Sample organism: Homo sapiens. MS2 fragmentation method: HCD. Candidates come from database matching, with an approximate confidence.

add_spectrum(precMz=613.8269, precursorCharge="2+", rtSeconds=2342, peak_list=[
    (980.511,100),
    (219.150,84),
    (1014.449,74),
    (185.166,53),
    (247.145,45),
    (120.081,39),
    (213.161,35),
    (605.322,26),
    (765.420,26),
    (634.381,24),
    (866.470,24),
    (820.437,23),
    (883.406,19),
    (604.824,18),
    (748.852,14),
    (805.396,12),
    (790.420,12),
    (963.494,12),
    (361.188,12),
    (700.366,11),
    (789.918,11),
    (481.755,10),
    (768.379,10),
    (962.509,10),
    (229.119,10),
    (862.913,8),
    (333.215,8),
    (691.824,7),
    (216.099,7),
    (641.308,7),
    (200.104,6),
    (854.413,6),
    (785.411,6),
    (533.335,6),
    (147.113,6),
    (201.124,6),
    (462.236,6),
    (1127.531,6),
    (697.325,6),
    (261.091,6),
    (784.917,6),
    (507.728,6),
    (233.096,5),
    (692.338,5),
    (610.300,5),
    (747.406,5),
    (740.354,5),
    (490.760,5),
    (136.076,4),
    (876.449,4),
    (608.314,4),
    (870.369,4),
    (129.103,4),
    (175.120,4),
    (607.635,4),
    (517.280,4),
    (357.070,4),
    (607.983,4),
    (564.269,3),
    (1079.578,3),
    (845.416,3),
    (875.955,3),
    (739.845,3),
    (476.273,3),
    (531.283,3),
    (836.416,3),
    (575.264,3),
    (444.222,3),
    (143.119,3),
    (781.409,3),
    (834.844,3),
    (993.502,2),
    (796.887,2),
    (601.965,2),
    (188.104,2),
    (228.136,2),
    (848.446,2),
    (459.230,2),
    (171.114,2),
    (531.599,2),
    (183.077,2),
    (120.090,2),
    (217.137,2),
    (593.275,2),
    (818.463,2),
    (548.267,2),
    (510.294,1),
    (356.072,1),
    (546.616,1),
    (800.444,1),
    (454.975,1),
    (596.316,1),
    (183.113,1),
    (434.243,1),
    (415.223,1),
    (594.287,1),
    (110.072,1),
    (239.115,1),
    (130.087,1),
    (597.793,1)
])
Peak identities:
ion	m/z
y1	147.113
y3	333.215
y5	533.335
y6	634.381
y7	765.420
y8	866.470
y9	980.511
y9++	490.760
y10	1079.578
b2	247.145
b3	361.188
b4	462.236
b5	593.275
y1-H2O	129.103
y1-NH3	130.087
y7-H2O	747.406
y9-H2O	962.509
y9-NH3	963.494
y9-H2O++	481.755
y10-H2O++	531.283
b4-H2O	444.222
b5-H2O	575.264
a2	219.150
a4	434.243
prec-H2O++	604.824
int SL-H2O	183.113
int NT-CO	188.104
int SL	201.124
int NT	216.099
int TM	233.096
immonium F	120.081
prec-H2O++ 13C	605.322
Best hit: FVNTMTSLSVK
Assignment confidence: 99%
Other possibilities: none
Mods: none | Calculated monoisotopic mass: 1225.6377 Da | Error: +1.3 ppm | Matched intensity: 52% | Backbone bonds with an ion: 8 of 10 | Neutral mass: 1225.639 Da